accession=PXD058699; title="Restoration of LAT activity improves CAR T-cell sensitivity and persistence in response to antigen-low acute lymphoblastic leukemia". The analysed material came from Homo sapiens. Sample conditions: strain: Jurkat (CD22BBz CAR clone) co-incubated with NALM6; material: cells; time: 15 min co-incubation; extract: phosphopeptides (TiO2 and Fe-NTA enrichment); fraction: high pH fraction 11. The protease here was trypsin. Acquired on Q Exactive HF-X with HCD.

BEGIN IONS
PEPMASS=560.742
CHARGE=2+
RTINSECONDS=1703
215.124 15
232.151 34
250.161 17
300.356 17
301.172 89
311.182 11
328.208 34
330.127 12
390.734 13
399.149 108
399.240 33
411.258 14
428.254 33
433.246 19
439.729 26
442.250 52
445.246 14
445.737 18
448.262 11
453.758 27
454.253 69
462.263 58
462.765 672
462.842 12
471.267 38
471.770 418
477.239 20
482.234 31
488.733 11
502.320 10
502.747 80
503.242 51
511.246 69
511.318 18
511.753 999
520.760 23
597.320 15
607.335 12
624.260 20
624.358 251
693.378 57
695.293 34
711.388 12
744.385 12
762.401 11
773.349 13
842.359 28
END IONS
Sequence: S[Phospho]R[Label:13C(6)]S[Phospho]PQAFR[Label:13C(6)] (0.99)
Modifications: phosphorylation on S1, a heavy SILAC label on R2, phosphorylation on S3 and a heavy SILAC label on R8; Molecular formula: C28[13C]12H67N15O18P2; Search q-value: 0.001; Source protein: E3 ubiquitin-protein ligase RBBP6 (RBBP6, Q7Z6E9); Precursor neutral mass: 1119.469 Da; Stretches of unproven order: P4-Q5, F7-R8
Peak identities: {"232.15": "b2-H3PO4+", "311.18": "y2-NH3+", "328.21": "y2+", "330.13": "b2+", "399.15": "b3-H3PO4+", "399.24": "y3+", "428.25": "y7-H3PO4++", "477.24": "y7++", "511.75": "prec-H3PO4++", "607.34": "y5-NH3+", "624.26": "b5-H3PO4+", "624.36": "y5+", "693.38": "y6-H3PO4+", "695.29": "b6-H3PO4+", "773.35": "y6-H2O+", "842.36": "b7-H3PO4+"}